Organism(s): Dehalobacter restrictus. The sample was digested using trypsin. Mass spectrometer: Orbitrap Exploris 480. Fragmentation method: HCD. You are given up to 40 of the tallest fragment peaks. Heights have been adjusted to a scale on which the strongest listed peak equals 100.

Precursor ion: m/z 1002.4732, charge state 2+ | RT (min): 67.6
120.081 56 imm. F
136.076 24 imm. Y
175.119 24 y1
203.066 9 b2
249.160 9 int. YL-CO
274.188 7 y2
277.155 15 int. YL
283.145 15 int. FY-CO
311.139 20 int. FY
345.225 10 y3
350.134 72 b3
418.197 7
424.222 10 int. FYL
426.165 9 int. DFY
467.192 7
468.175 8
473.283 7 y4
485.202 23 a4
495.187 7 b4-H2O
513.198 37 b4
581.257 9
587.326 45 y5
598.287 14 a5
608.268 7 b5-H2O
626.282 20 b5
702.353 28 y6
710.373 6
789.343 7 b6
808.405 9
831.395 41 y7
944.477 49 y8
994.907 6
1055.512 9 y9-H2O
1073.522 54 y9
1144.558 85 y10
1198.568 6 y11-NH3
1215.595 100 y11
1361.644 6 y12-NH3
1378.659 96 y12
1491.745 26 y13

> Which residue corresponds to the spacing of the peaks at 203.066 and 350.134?
Gap: 147.068 | Match: phenylalanine (F) | Residue mass: 147.068

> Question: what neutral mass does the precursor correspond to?
(m/z − 1.00728) × 2 = 2002.932 Da.

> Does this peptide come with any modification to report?
Nope.

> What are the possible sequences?
SDFYLYAAELEDNQAVR
Estimated probability: 99%
Next best: nothing close

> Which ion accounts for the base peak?
What appears at m/z 1215.595 is y11, namely the last 11 residues (AAELEDNQAVR), charge 1+.